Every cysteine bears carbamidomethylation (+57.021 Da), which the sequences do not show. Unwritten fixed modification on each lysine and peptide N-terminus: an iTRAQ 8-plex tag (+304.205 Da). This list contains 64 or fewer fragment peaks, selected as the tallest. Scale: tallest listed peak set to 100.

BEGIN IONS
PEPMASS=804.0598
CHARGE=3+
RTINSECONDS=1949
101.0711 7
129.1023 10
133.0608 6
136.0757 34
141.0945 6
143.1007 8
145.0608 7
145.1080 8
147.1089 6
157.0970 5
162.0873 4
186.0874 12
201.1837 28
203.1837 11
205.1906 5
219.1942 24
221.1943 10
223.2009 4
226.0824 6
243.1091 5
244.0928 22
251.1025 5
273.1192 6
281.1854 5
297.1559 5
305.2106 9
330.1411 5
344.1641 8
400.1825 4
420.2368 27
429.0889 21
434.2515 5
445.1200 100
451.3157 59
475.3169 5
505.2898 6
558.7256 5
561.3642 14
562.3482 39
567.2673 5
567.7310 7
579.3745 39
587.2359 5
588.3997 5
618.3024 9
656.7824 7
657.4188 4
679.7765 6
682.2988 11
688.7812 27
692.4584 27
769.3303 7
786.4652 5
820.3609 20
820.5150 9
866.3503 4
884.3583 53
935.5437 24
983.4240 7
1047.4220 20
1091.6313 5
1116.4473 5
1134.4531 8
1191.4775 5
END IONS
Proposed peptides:
#1 DM[+15.9949]DSDYSGQGVDQLQK 99%
Modifications: oxidation on M2
Elemental formula: C86[13C]14H160N26[15N]2O38S
Calculated mass: 2409.1579 Da
Precursor mass error: -0.2 ppm
Explained intensity: 60%
Bonds covered: 14 of 15
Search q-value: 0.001
Protein match: Thymidylate synthase (Tyms, P45352)
Residues: 142-157
Precursor neutral mass: 2409.158 Da
Order taken from the database: G10-V11
Assigned peaks:
- 451.3157: y(1)
- 579.3745: y(2)
- 692.4584: y(3)
- 820.5150: y(4)
- 935.5437: y(5)
- 1091.6313: y(7)
- 420.2368: b(1)
- 567.2673: b(2)
- 682.2988: b(3)
- 769.3303: b(4)
- 884.3583: b(5)
- 1047.4220: b(6)
- 1134.4531: b(7)
- 1191.4775: b(8)
- 561.3642: y(2)-H2O
- 562.3482: y(2)-NH3
- 618.3024: b(3)-CH4SO
- 820.3609: b(5)-CH4SO
- 866.3503: b(5)-H2O
- 983.4240: b(6)-CH4SO
- 1116.4473: b(7)-H2O
- 129.1023: internal-GV-CO
- 145.0608: internal-SG
- 157.0970: internal-GV
- 186.0874: internal-GQ
- 243.1091: internal-GQG
- 244.0928: internal-DQ
- 251.1025: internal-YS
- 273.1192: internal-SGQ
- 330.1411: internal-SGQG
- 400.1825: internal-QGVD
- 101.0711: immonium Q
- 136.0757: immonium Y
- 305.2106: whole tag

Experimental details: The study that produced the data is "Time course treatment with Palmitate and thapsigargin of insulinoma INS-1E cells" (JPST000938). Origin (species): Rattus rattus. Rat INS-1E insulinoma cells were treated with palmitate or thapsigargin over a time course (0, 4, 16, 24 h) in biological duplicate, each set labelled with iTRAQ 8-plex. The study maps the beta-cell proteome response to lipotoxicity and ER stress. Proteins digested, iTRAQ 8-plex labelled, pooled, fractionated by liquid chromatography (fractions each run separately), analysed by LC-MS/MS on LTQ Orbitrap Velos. Experimental condition: material: INS-1E insulinoma cells; strain: INS-1E. The digestion used trypsin. Fragmentation was carried out by HCD, with LTQ Orbitrap Velos as the instrument.